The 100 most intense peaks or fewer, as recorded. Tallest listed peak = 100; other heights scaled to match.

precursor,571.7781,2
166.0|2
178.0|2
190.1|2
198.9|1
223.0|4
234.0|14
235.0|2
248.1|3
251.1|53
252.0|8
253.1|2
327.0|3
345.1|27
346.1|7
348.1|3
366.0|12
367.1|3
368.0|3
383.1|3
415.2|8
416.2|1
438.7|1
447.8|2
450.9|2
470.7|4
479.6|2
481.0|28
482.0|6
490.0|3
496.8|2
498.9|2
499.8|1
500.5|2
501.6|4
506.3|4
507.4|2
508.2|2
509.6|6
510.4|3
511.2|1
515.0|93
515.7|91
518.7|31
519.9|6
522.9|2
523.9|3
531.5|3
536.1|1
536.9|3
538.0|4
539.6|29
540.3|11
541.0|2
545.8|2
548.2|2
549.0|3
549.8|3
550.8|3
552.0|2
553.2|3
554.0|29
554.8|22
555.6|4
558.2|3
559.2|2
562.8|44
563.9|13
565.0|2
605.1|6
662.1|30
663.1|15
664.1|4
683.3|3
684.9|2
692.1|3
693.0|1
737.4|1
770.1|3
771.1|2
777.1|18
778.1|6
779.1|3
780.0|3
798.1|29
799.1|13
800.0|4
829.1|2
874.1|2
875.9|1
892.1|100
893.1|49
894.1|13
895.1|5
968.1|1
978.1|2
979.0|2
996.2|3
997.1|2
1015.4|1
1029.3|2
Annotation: 248.1: y2; 345.1: y3; 605.1: y5; 662.1: y6; 777.1: y7; 892.1: y8; 515.0: y9 2+; 251.1: b2; 366.0: b3; 481.0: b4; 538.0: b5; 798.1: b7; 996.2: b9; 327.0: y3-H2O; 490.0: y4-H2O; 348.1: b3-H2O; 223.0: a2; 562.8: precursor-H2O 2+; 367.1: b3 isotope; 482.0: b4 isotope; 663.1: y6 isotope; 778.1: y7 isotope; 799.1: b7 isotope; 893.1: y8 isotope; 997.1: b9 isotope
Leading candidate: IHDDGPYPTK
P(correct): 0.99
Modified residues: none; Calculated monoisotopic mass: 1141.5404 Da; Precursor error: +1.1 ppm; Cleavages seen: 8 of 9; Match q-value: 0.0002; Measured neutral mass: 1141.542 Da; Order taken from the database: P6-Y7

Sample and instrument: Digestion enzyme: trypsin. Frag. method: CID. MS2 resolution: low (0.5 m/z tolerance).